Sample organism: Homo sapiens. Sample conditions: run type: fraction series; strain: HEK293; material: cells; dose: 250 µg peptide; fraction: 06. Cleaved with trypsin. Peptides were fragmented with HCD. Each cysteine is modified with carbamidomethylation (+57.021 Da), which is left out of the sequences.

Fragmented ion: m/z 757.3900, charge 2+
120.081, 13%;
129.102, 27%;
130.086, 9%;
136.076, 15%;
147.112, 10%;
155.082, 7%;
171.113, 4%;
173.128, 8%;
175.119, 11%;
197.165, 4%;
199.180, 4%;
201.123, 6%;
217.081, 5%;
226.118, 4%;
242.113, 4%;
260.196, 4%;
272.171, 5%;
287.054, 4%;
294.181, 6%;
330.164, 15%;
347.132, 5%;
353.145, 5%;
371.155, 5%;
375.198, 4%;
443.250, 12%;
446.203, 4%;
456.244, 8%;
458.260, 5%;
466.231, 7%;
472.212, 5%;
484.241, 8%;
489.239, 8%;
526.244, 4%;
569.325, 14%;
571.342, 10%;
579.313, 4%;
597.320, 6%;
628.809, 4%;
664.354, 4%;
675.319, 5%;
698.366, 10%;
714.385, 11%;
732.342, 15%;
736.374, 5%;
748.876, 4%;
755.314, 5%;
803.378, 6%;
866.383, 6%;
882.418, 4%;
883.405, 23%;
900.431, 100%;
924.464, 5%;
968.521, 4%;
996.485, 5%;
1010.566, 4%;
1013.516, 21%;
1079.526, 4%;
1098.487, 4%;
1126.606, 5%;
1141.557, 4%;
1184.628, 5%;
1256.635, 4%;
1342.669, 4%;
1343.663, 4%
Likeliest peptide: [+43.0058]-KSELLPAGWNNNK, 99%
Taxon: Homo sapiens | Observed mass: 1512.765 Da | Residues whose order the peaks leave open: S2-E3
Interpreted peaks: y1-H2O at 129.102 | y1-NH3 at 130.086 | y1 at 147.112 | int SE at 217.081 | int PAG at 226.118 | b2-NH3 at 242.113 | int SEL at 330.164 | b3-NH3 at 371.155 | y3 at 375.198 | int SELL at 443.250 | y4-NH3 at 472.212 | b4-NH3 at 484.241 | y4 at 489.239 | b5-NH3 at 597.320 | y5 at 675.319 | y6 at 732.342 | precursor-NH3^2+ at 748.876 | y7 at 803.378 | y8-NH3 at 883.405 | y8 at 900.431 | y9-NH3 at 996.485 | y9 at 1013.516 | y10 at 1126.606 | y12 at 1342.669 | y12 isotope at 1343.663